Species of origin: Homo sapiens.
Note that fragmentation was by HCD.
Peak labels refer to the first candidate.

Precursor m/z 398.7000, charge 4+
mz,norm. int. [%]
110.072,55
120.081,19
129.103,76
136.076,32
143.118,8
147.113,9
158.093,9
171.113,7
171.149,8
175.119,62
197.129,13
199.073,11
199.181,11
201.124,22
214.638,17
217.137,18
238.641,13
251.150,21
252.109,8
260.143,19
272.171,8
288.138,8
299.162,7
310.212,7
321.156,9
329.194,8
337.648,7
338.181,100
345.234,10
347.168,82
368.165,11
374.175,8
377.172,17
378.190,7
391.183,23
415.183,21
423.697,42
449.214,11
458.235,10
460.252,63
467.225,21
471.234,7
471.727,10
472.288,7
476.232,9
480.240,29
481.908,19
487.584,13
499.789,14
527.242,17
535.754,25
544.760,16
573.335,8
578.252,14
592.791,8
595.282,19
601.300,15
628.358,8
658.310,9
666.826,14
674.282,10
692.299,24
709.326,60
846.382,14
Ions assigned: 175.12 = y_1 | 338.18 = y_2 | 467.23 = y_3 | 595.28 = y_4 | 709.33 = y_5 | 846.38 = y_6 | 423.70 = y_6^2 | 480.24 = y_7^2 | 544.76 = y_8^2 | 601.30 = y_9^2 | 666.83 = y_10^2 | 487.58 = y_11^3 | 260.14 = b_2 | 391.18 = b_3 | 158.09 = y_1-17 | 321.16 = y_2-17 | 449.21 = y_3-18 | 578.25 = y_4-17 | 692.30 = y_5-17 | 415.18 = y_6-17^2 | 471.23 = y_7-18^2 | 471.73 = y_7-17^2 | 535.75 = y_8-18^2 | 592.79 = y_9-17^2 | 658.31 = y_10-17^2 | 251.15 = int(LH) | 252.11 = int(HN) | 374.18 = int(MIE) | 110.07 = H immonium | 136.08 = Y immonium
Call: MKMIELHNQEYR (90%)
Modifications: none
Calculated mass: 1590.7647 Da
Protein: Procathepsin L (CTSL, P07711)
Species: Homo sapiens
Observed mass: 1590.771 Da